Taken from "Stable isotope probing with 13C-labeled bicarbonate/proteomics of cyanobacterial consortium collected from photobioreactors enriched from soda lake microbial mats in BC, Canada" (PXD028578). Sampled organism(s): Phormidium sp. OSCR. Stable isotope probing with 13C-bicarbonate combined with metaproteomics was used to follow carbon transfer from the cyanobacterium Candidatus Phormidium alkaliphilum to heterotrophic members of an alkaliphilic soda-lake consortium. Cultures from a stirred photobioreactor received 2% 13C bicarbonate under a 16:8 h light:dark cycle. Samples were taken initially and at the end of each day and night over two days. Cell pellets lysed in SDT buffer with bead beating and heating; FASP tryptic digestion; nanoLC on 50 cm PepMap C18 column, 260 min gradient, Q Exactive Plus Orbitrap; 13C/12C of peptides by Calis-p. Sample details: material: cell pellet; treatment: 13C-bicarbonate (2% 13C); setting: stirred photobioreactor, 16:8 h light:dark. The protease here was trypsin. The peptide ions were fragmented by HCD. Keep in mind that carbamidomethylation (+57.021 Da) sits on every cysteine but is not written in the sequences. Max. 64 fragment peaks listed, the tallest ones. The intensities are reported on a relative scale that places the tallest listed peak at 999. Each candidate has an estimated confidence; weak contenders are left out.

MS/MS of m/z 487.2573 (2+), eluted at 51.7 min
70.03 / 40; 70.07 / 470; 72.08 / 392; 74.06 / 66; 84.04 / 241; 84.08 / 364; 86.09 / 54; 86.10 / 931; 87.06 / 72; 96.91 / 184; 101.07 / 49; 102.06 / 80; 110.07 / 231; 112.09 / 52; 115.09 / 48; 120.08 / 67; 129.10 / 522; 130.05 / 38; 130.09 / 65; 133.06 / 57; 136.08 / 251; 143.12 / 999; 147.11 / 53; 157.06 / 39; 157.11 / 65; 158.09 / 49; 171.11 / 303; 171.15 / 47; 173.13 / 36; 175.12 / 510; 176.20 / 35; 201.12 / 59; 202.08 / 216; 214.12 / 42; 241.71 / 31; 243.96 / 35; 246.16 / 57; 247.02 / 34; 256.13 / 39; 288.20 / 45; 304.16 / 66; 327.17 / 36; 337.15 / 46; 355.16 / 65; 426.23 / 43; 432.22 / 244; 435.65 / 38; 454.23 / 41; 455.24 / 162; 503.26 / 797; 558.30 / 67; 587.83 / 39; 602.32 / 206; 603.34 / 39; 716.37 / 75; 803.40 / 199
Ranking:
- GLSNVAQER, probability 99%
Modifications: none
Calculated mass: 972.4989 Da
Backbone bonds with an ion: 7 of 8
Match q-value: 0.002
Measured neutral mass: 972.500 Da
Cleavage: one end was not made by the enzyme
Residues the ladder does not order: G1-L2
Annotation: y1 +R (175.12), y2 +E (304.16), y3 +Q (432.22), y4 +A (503.26), y5 +V (602.32), y6 +N (716.37), y7 +S (803.40), b2 +GL (171.11), y1-H2O (157.11), y1-NH3 (158.09), b4-NH3 (355.16), b5-NH3 (454.23), a2 (143.12), internal-LS-CO (173.13), internal-LS (201.12), internal-SN (202.08), internal-NV (214.12), imm. V (72.08), imm. E-H2O (84.04), imm. L/I (86.10), imm. N (87.06), imm. Q (101.07), imm. E (102.06), imm. R-NH3 (112.09)